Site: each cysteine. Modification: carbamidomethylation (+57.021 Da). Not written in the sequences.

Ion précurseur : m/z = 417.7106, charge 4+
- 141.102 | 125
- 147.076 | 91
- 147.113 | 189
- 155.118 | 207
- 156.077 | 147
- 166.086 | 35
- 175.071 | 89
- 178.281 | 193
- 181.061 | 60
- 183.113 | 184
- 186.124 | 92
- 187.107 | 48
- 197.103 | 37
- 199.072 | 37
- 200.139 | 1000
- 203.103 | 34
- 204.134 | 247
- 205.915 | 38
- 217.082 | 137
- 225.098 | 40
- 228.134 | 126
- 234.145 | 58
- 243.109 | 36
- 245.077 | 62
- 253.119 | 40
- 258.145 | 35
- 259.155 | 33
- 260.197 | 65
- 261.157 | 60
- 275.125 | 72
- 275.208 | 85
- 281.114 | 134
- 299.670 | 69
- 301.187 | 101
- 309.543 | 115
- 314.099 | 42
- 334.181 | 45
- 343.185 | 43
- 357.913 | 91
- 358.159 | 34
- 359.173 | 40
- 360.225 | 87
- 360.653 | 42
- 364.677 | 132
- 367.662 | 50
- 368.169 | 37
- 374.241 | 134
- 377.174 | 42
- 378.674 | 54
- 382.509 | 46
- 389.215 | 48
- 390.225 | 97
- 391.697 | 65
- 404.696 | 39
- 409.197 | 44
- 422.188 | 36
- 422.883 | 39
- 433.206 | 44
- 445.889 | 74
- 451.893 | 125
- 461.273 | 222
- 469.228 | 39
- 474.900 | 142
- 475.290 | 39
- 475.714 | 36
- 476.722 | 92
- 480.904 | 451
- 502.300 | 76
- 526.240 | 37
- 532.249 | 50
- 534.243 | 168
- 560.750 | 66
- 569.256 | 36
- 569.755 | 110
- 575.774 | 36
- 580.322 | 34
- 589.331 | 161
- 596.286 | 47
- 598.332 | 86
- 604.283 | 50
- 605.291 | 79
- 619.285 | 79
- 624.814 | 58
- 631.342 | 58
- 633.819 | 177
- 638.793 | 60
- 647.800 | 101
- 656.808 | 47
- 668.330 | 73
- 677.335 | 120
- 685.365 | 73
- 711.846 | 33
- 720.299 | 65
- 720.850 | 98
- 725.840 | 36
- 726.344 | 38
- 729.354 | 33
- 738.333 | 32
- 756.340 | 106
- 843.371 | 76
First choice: NISSSNRSHSHTGVGK (confidence 99%)
Mods: none
Elemental formula: C66H110N26O25
Calculated monoisotopic mass: 1666.8135 Da
Precursor error: -0.1 ppm
Share of listed intensity explained: 39%
Bond coverage: 9 of 15
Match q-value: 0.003
Organism: Homo sapiens
Observed mass: 1666.813 Da
Peptide ends: one end was not made by the enzyme
Annotation: 200.14 [a2+]; 480.90 [y14+++]; 204.13 [y2+]; 461.27 [y5+]; 147.11 [y1+]; 633.82 [y12++]; 228.13 [b2+]; 451.89 [y13+++]; 677.34 [y13++]; 720.85 [y14++]; 186.12 [y2-H2O+]; 360.23 [y4+]; 598.33 [y6+]; 685.37 [y7+]; 299.67 [y6++]; 624.81 [y12-H2O++]; 604.28 [b11++]; 187.11 [y2-NH3+]; 334.18 [y7-H2O++]; 343.19 [y7++]; 422.88 [y12+++]; 258.15 [int TGV]; 580.32 [y6-H2O+]; 711.85 [y14-H2O++]

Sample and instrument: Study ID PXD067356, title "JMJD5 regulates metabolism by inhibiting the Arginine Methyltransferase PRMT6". Species listed for the study: Homo sapiens and Mus musculus. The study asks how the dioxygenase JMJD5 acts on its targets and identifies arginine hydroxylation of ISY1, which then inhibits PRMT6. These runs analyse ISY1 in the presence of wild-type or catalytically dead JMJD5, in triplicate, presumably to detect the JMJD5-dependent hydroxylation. Sample details: genotype: JMJD5 catalytically dead mutant. Peptides were produced with trypsin as the protease. MS instrument: Orbitrap Fusion Lumos | fragmentation: HCD.